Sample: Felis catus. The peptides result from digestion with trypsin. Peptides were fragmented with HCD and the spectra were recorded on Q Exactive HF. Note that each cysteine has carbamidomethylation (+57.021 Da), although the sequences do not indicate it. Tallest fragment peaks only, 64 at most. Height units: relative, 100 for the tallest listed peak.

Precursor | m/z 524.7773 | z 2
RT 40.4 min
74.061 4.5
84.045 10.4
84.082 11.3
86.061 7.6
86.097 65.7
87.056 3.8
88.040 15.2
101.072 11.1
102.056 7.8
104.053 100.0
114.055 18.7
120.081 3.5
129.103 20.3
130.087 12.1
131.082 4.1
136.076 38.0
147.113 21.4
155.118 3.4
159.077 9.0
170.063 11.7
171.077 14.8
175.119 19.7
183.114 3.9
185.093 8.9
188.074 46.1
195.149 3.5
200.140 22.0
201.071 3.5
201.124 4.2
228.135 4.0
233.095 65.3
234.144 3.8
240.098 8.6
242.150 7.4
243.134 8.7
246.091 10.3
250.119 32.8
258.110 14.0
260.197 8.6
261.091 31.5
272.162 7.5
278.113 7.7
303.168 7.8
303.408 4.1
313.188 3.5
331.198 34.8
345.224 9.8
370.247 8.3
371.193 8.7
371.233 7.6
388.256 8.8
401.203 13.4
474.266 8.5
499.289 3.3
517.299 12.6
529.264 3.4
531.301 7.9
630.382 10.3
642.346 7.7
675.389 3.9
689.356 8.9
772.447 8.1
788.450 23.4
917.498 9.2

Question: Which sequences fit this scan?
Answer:
#1 MESALEQLK | 99%

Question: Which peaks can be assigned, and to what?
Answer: 104.05 -> M immonium; 86.10 -> L/I immonium; 233.10 -> a2; 261.09 -> b2; 788.45 -> y7; 147.11 -> y1; 129.10 -> y1-H2O; 258.11 -> internal EQ; 401.20 -> internal ESAL; 517.30 -> y4; 130.09 -> y1-NH3; 84.08 -> K-NH3 immonium; 101.07 -> Q immonium; 84.05 -> E-H2O immonium; 630.38 -> y5; 917.50 -> y8; 159.08 -> internal SA; 388.26 -> y3; 371.19 -> internal LEQ; 243.13 -> internal LE; 260.20 -> y2; 240.10 -> internal EQ-H2O; 370.25 -> y3-H2O; 102.06 -> E immonium; 371.23 -> y3-NH3; 272.16 -> internal SAL; 242.15 -> internal QL; 131.08 -> internal SA-CO; 499.29 -> y4-H2O

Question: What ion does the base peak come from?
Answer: m/z 104.053 is assigned as M immonium, that is, the immonium ion of methionine.

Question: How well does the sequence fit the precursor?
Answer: The error is +12.4 ppm, given a calculated m/z of 524.7708.

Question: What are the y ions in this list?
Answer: y1, y2, y3, y4, y5, y7 and y8.

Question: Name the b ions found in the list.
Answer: b2.